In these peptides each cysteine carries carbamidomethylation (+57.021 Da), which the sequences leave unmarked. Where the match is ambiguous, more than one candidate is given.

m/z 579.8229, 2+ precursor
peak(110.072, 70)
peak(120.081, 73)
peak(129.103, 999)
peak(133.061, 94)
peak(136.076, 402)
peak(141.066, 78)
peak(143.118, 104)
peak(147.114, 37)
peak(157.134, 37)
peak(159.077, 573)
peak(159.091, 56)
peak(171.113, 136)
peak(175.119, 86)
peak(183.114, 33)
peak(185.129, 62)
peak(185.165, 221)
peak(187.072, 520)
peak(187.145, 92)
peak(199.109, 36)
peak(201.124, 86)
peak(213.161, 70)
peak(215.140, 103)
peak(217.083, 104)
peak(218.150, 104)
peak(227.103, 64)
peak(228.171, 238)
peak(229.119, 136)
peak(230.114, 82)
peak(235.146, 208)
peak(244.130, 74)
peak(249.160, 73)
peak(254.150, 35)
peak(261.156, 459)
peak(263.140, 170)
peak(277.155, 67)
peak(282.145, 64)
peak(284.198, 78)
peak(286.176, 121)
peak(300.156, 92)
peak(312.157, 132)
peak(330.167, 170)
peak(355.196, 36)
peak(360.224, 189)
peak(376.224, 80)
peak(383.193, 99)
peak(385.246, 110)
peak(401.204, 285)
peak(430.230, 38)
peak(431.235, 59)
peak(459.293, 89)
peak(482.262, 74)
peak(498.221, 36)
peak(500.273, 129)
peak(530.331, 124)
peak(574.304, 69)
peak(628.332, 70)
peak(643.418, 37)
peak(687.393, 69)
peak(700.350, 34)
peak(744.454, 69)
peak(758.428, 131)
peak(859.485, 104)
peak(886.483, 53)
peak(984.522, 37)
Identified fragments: a(2)+ (159.077), b(2)+ (187.072), y(2)+ (261.156), int(ALDT) (401.204), y(3)+ (360.224), int(LDT) (330.167), int(LDT-H2O) (312.157), y(5)+ (530.331), int(TLA) (286.176), int(TLAV) (385.246), y(8)+ (859.485), y(1)+ (133.061), b(3)+ (300.156), y(4)+ (459.293), int(LAV) (284.198), y(2)-NH3+ (244.130), b(3)-H2O+ (282.145), y(6)+ (643.418), b(5)-H2O+ (498.221), b(7)+ (700.350)
Best match: DALDTLAVVKN
Probability: 95%
Chemical formula: C50H87N13O18
Theoretical neutral mass: 1157.6292 Da
Bonds covered: 8 of 10
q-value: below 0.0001
Protein match: Cytochrome b-c1 complex subunit 7 (qcr7, Q871K1)
Taxon: Neurospora crassa
Precursor neutral mass: 1157.631 Da
Stretches of unproven order: D1-A2, D4-T5

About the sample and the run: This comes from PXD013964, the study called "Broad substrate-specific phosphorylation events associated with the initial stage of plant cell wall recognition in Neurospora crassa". The sample is from Neurospora crassa. The sample: strain: FGSC 2489; genotype: wild type; medium: Vogel's salts, pre-grown on 2% sucrose; treatment: D-xylose; dose: 2 mM; time: 2 minute. Protease: trypsin. Acquisition instrument: Q Exactive.